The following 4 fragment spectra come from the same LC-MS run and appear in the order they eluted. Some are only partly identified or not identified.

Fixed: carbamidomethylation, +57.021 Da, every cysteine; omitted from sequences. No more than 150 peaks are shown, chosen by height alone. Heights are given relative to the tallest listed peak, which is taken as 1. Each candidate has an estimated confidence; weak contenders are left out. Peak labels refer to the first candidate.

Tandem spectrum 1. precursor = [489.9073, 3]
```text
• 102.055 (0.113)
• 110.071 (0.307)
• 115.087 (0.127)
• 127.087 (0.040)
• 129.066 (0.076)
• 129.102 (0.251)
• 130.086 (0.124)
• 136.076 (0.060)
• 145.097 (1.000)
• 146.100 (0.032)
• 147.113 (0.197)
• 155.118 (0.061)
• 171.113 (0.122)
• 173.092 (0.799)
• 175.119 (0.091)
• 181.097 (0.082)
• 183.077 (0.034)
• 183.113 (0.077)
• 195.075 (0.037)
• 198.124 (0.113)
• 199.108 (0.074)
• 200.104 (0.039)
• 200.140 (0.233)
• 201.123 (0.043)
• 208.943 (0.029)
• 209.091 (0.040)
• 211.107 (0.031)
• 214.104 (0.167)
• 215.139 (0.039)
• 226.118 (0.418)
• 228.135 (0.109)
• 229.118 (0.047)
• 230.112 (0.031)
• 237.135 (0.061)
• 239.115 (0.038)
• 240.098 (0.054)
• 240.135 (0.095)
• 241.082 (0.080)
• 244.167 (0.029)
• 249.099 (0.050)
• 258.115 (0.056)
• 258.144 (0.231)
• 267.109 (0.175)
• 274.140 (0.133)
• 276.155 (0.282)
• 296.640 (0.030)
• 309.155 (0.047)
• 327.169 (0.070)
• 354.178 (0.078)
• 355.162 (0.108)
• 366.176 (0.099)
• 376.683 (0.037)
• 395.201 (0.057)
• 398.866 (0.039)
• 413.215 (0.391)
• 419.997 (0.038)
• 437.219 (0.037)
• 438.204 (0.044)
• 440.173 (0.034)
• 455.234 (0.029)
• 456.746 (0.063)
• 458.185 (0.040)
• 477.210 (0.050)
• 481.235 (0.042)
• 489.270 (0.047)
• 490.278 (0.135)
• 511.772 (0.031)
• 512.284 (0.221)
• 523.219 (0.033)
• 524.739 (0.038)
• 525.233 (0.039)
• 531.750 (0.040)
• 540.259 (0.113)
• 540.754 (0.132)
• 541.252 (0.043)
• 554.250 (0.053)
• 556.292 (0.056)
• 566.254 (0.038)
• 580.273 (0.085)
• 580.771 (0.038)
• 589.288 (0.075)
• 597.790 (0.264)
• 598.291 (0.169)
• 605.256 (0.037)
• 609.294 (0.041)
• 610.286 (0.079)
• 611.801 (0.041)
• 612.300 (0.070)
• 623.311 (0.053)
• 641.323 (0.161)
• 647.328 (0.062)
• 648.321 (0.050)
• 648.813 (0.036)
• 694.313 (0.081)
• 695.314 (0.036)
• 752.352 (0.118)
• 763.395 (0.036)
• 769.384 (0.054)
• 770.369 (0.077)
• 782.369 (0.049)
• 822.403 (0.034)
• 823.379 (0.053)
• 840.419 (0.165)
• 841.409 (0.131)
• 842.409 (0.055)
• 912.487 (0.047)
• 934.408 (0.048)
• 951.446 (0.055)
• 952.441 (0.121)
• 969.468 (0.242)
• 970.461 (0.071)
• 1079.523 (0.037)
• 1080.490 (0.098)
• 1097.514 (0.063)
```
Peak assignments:
m/z 147.113: y(1)+
m/z 276.155: y(2)+
m/z 413.215: y(3)+
m/z 512.284: y(4)+
m/z 641.323: y(5)+
m/z 769.384: y(6)+
m/z 840.419: y(7)+
m/z 969.468: y(8)+
m/z 1097.514: y(9)+
m/z 597.790: y(10)++
m/z 398.866: y(10)+++
m/z 648.321: y(11)++
m/z 173.092: b(2)+
m/z 274.140: b(3)+
m/z 129.102: y(1)-H2O+
m/z 130.086: y(1)-NH3+
m/z 258.144: y(2)-H2O+
m/z 395.201: y(3)-H2O+
m/z 623.311: y(5)-H2O+
m/z 752.352: y(6)-NH3+
m/z 376.683: y(6)-NH3++
m/z 822.403: y(7)-H2O+
m/z 951.446: y(8)-H2O+
m/z 952.441: y(8)-NH3+
m/z 1079.523: y(9)-H2O+
m/z 1080.490: y(9)-NH3+
m/z 540.259: y(9)-H2O++
m/z 540.754: y(9)-NH3++
m/z 481.235: b(5)-H2O+
m/z 610.286: b(6)-H2O+
m/z 145.097: a(2)+
m/z 171.113: internal TP-CO
m/z 181.097: internal TP-H2O
m/z 198.124: internal PQ-CO
m/z 199.108: internal TP
m/z 200.104: internal AQ
m/z 201.123: internal EV-CO
m/z 211.107: internal EV-H2O
m/z 226.118: internal PQ
m/z 229.118: internal EV
m/z 237.135: internal VH
m/z 239.115: internal HE-CO
m/z 249.099: internal HE-H2O
m/z 267.109: internal HE
m/z 309.155: internal TPQ-H2O
m/z 327.169: internal TPQ
m/z 355.162: internal PQQ(deam)
m/z 366.176: internal EVH
m/z 458.185: internal Q(deam)AQE
m/z 102.055: imm E
m/z 110.071: imm H
m/z 146.100: a(2)+ isotope
m/z 541.252: y(9)-NH3++ isotope
m/z 598.291: y(10)++ isotope
Call: TATPQQ(deam)AQEVHEK - toss-up; alternatively TATPQQAQ(deam)EVHEK - toss-up
Measured neutral mass: 1466.700 Da

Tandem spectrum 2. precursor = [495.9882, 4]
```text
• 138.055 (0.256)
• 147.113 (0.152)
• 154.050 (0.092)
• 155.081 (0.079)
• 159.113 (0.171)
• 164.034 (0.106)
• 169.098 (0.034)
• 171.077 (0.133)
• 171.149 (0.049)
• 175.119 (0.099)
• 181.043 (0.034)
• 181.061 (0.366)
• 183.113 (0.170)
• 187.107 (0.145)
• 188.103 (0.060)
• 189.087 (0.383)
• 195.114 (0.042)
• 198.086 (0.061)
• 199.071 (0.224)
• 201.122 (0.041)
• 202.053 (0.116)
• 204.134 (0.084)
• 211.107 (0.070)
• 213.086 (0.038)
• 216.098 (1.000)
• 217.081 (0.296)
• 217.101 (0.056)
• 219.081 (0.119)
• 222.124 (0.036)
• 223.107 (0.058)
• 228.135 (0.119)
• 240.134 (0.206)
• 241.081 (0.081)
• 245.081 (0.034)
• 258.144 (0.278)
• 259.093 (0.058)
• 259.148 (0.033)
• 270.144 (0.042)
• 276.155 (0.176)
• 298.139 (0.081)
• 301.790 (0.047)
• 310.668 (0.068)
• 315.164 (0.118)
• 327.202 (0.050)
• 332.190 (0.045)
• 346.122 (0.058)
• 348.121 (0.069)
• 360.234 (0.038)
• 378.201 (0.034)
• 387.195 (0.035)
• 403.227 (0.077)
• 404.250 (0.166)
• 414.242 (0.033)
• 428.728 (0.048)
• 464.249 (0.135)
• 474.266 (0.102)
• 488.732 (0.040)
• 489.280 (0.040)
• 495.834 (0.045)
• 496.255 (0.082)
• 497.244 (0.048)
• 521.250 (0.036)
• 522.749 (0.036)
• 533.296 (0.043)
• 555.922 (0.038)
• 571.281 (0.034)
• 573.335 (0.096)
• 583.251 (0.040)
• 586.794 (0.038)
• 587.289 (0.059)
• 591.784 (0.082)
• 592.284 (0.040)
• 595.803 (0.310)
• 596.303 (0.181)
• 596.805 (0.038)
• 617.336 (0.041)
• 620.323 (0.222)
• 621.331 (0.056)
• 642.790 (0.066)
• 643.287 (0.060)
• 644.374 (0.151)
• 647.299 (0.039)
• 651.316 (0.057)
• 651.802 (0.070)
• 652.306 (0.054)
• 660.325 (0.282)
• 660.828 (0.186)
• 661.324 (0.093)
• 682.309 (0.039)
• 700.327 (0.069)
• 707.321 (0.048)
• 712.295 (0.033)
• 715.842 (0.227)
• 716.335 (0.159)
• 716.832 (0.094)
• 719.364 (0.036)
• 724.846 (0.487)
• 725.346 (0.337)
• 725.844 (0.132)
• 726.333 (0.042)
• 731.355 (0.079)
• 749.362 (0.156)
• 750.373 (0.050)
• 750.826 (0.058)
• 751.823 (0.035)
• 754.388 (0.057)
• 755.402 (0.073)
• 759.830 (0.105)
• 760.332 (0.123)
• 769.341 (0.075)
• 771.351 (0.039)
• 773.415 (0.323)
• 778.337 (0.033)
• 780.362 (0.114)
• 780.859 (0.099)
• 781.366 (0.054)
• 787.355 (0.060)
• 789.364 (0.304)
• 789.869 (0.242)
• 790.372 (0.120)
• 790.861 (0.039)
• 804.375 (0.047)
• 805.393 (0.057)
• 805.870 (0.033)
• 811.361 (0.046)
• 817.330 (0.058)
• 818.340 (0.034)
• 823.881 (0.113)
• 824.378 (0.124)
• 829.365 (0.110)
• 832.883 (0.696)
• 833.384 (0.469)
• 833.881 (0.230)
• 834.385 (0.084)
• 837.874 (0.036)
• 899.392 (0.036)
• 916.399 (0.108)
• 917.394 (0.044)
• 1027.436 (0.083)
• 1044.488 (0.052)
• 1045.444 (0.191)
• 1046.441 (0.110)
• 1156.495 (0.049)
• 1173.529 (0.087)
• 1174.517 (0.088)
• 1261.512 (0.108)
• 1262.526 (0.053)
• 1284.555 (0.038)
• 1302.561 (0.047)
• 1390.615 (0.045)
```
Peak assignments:
m/z 147.113: y(1)+
m/z 276.155: y(2)+
m/z 404.250: y(3)+
m/z 533.296: y(4)+
m/z 620.323: y(5)+
m/z 310.668: y(5)++
m/z 749.362: y(6)+
m/z 595.803: y(10)++
m/z 660.325: y(11)++
m/z 724.846: y(12)++
m/z 789.364: y(13)++
m/z 832.883: y(14)++
m/z 216.098: b(2)+
m/z 315.164: b(3)+
m/z 258.144: y(2)-H2O+
m/z 731.355: y(6)-H2O+
m/z 586.794: y(10)-H2O++
m/z 587.289: y(10)-NH3++
m/z 651.316: y(11)-H2O++
m/z 715.842: y(12)-H2O++
m/z 780.362: y(13)-H2O++
m/z 823.881: y(14)-H2O++
m/z 198.086: b(2)-H2O+
m/z 199.071: b(2)-NH3+
m/z 298.139: b(3)-NH3+
m/z 188.103: a(2)+
m/z 159.113: internal VS-CO
m/z 169.098: internal VS-H2O
m/z 187.107: internal VS
m/z 189.087: internal SE-CO
m/z 217.081: internal SE
m/z 228.135: internal QV
m/z 241.081: internal EE-H2O
m/z 259.093: internal EE
m/z 346.122: internal SEE
m/z 217.101: b(2)+ isotope
m/z 259.148: y(2)-H2O+ isotope
m/z 596.303: y(10)++ isotope
m/z 596.805: y(10)++ 2nd isotope
m/z 621.331: y(5)+ isotope
m/z 660.828: y(11)++ isotope
m/z 661.324: y(11)++ 2nd isotope
m/z 725.346: y(12)++ isotope
m/z 725.844: y(12)++ 2nd isotope
m/z 780.859: y(13)-H2O++ isotope
m/z 781.366: y(13)-H2O++ 2nd isotope
m/z 789.869: y(13)++ isotope
m/z 790.372: y(13)++ 2nd isotope
m/z 824.378: y(14)-H2O++ isotope
m/z 833.384: y(14)++ isotope
m/z 833.881: y(14)++ 2nd isotope
m/z 834.385: y(14)++ 3rd isotope
Call: SQVSEEEGREVESEKEK selected as M+2 - near certain
Modifications: none
Elemental formula: C79H131N23O36
Intensity explained: 57%
Protein's organism: Mus musculus
Measured neutral mass: 1979.924 Da (M+2 peak)

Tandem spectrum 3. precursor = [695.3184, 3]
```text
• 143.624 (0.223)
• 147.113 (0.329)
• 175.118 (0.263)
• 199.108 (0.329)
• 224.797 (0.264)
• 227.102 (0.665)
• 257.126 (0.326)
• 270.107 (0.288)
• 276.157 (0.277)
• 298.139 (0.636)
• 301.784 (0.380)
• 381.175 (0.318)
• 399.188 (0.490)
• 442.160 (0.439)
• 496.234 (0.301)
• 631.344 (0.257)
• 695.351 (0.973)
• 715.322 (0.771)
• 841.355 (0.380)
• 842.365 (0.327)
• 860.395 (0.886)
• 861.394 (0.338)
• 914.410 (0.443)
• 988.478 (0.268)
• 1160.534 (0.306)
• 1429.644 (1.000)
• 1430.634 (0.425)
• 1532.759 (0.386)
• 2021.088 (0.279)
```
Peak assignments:
m/z 147.113: y(1)+
m/z 276.157: y(2)+
m/z 860.395: y(7)+
m/z 988.478: y(8)+
m/z 1160.534: y(10)+
m/z 1429.644: y(13)+
m/z 715.322: y(13)++
m/z 914.410: y(17)++
m/z 257.126: b(3)+
m/z 199.108: internal TP
m/z 227.102: internal PE
m/z 270.107: internal PGD
m/z 298.139: internal PEA
m/z 399.188: internal PEAT
m/z 496.234: internal PEATP
m/z 861.394: y(7)+ isotope
Call: GAQPEATPGDGDKPEETQEK - very likely
Modifications: none
Elemental formula: C85H134N24O37
Mass error: -0.4 ppm
Intensity explained: 61%
Protein's organism: Mus musculus
Measured neutral mass: 2082.933 Da
Peptide ends: one end was not made by the enzyme

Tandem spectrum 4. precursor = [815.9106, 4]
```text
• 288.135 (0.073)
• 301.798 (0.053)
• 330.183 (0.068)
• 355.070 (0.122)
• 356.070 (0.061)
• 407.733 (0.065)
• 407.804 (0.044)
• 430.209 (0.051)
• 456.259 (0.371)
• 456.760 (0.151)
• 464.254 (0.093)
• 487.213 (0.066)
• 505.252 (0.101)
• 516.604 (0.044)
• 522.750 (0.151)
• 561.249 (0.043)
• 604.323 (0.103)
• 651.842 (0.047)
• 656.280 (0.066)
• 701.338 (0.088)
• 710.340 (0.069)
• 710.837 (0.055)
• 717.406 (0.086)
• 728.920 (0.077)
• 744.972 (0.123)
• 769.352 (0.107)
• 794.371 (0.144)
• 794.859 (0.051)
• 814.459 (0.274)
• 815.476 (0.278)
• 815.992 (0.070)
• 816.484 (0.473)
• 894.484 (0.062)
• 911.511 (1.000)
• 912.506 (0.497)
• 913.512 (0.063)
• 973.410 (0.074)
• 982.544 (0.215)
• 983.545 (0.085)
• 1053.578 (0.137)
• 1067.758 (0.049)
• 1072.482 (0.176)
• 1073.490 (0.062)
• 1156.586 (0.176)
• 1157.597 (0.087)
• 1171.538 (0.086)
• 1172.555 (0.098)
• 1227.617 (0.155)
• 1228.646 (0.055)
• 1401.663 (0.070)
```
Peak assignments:
m/z 505.252: y(4)+
m/z 604.323: y(5)+
m/z 717.406: y(6)+
m/z 407.733: y(7)++
m/z 911.511: y(8)+
m/z 456.259: y(8)++
m/z 982.544: y(9)+
m/z 1053.578: y(10)+
m/z 656.280: b(6)+
m/z 894.484: y(8)-NH3+
m/z 288.135: internal TW
m/z 430.209: internal VGWS
m/z 456.760: y(8)++ isotope
m/z 912.506: y(8)+ isotope
m/z 913.512: y(8)+ 2nd isotope
m/z 983.545: y(9)+ isotope
Call: FGENHAIMGVAFTWVMALACAAPPLVGWSR selected as M+1 - very likely
Modifications: only the fixed ones
Elemental formula: C150H223N39O37S3
Intensity explained: 46%
Protein's organism: Bos taurus
Measured neutral mass: 3259.613 Da (M+1 peak)

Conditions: The study's record names Bos taurus and Mus musculus. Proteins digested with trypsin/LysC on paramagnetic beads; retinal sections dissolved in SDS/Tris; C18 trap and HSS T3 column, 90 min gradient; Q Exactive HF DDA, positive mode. Sample details: material: retina serial section; section number: 6. Digestion enzyme: trypsin. Instrument used: Q Exactive HF. Fragmentation used: HCD.